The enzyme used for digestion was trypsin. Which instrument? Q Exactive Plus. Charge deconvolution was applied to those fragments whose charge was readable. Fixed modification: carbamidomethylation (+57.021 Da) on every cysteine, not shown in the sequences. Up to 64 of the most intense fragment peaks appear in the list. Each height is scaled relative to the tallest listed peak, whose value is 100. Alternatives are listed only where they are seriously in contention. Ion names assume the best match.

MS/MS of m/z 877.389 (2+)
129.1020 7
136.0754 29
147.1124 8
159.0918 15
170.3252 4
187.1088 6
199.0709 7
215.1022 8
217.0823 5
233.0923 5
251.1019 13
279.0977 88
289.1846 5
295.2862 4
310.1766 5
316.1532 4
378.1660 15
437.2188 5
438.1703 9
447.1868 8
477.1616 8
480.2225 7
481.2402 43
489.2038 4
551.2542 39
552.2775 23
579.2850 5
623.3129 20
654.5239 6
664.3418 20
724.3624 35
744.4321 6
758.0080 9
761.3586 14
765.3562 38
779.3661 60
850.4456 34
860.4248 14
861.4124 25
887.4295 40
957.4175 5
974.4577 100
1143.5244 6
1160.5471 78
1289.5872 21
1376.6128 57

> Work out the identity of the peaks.
147.1124,y1
310.1766,y2
481.2402,y4
552.2775,y5
623.3129,y6
724.3624,y7
887.4295,y8
974.4577,y9
1160.5471,y10
1289.5872,y11
1376.6128,y12
279.0977,b2
378.1660,b3
129.1020,y1-H2O
447.1868,b4-H2O
251.1019,a2
187.1088,internal-VS
199.0709,internal-SE-H2O
215.1022,internal-DV
217.0823,internal-SE
316.1532,internal-VSE
136.0754,imm. Y
159.0918,imm. W

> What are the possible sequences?
YDVSEWSYTAAGNYK
Confidence in the match: secure, 99%

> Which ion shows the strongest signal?
m/z 974.4577 = y9; the last 9 residues (SYTAAGNYK), charge 1+.